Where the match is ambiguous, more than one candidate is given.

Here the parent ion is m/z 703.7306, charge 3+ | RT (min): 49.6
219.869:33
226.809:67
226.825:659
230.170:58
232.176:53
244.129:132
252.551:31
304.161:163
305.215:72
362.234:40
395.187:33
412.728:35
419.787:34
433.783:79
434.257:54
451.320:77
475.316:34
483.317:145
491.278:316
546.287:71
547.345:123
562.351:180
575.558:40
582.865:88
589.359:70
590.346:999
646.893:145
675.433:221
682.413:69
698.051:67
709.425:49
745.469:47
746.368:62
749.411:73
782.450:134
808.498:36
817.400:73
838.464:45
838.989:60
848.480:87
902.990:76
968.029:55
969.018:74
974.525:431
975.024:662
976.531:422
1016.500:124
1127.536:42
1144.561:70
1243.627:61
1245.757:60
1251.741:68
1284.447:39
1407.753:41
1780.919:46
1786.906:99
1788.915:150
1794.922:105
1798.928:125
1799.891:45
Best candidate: (+304.21)-EK(+304.21)VQAQAAELEER, probability 99%
Monoisotopic mass: 2108.1723 Da
Error: -1.1 ppm
Explained intensity: 24%
Cleavages seen: 11 of 12
Protein match: Small ribosomal subunit protein uS5 (rpsE, Q6MJ29)
Protein positions: 2-14
Organism: Bdellovibrio bacteriovorus
Matched peaks:
219.869:33 [unassigned]
226.809:67 [unassigned]
226.825:659 [unassigned]
230.170:58 [unassigned]
232.176:53 [unassigned]
244.129:132 [unassigned]
252.551:31 [unassigned]
304.161:163 [y2]
305.215:72 [cleaved tag]
362.234:40 [unassigned]
395.187:33 [unassigned]
412.728:35 [unassigned]
419.787:34 [unassigned]
433.783:79 [b2++]
434.257:54 [b1]
451.320:77 [unassigned]
475.316:34 [unassigned]
483.317:145 [b3++]
491.278:316 [unassigned]
546.287:71 [y4]
547.345:123 [b4++]
562.351:180 [unassigned]
575.558:40 [unassigned]
582.865:88 [b5++]
589.359:70 [unassigned]
590.346:999 [unassigned]
646.893:145 [b6++]
675.433:221 [unassigned]
682.413:69 [b7++]
698.051:67 [precursor-NH3+++]
709.425:49 [unassigned]
745.469:47 [unassigned]
746.368:62 [y6]
749.411:73 [unassigned]
782.450:134 [b9++]
808.498:36 [unassigned]
817.400:73 [y7]
838.464:45 [y12++]
838.989:60 [b10++]
848.480:87 [unassigned]
902.990:76 [unassigned]
968.029:55 [b12++]
969.018:74 [unassigned]
974.525:431 [unassigned]
975.024:662 [unassigned]
976.531:422 [unassigned]
1016.500:124 [y9]
1127.536:42 [y10-NH3]
1144.561:70 [y10]
1243.627:61 [y11]
1245.757:60 [unassigned]
1251.741:68 [unassigned]
1284.447:39 [unassigned]
1407.753:41 [unassigned]
1780.919:46 [unassigned]
1786.906:99 [unassigned]
1788.915:150 [unassigned]
1794.922:105 [unassigned]
1798.928:125 [unassigned]
1799.891:45 [unassigned]

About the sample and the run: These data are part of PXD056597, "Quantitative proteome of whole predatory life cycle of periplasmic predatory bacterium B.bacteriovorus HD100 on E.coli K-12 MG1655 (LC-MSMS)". Organism(s): Bdellovibrio bacteriovorus HD100. The sample: strain: HD100 and K-12 MG1655; material: cell pellet; genotype: wild type; medium: Ca/HEPES buffer. Digested with trypsin. Mass spectrometer: Orbitrap Fusion Lumos.